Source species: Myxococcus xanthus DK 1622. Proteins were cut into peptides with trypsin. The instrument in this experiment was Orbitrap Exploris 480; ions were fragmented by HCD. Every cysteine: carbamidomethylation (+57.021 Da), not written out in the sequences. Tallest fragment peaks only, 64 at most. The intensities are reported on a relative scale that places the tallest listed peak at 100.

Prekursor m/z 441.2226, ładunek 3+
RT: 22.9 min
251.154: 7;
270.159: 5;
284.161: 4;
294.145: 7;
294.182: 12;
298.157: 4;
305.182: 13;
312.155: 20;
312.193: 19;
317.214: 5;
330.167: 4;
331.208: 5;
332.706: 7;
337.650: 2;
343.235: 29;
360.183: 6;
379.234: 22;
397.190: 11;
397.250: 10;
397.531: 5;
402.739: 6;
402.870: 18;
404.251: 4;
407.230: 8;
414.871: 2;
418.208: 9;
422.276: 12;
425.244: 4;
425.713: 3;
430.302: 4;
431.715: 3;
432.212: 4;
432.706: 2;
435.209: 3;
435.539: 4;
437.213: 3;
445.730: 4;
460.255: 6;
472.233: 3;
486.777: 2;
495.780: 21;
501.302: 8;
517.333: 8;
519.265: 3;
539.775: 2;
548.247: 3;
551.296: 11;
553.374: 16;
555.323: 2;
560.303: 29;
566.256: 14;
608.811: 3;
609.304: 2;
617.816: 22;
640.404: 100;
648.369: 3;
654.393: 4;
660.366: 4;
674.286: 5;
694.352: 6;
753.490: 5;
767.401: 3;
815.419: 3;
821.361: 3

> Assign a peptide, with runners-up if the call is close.
SDEWRFPVGTK
ID confidence: near certain, 99%

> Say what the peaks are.
251.154 = y5²⁺, 305.182 = y3, 337.650 = b5²⁺, 402.739 = y7²⁺, 404.251 = y4, 435.539 = p-NH3³⁺, 472.233 = int(EWR), 486.777 = y8-H2O²⁺, 495.780 = y8²⁺, 501.302 = y5, 551.296 = y9-H2O²⁺, 560.303 = y9²⁺, 608.811 = y10-H2O²⁺, 609.304 = y10-NH3²⁺, 617.816 = y10²⁺, 648.369 = y6, 674.286 = b5, 821.361 = b6
Likely co-fragmented peptide: ELSLPPVK, charge 2, m/z 441.77; its peaks: 330.167 = b3, 343.235 = y3, 553.374 = y5, 640.404 = y6, 753.490 = y7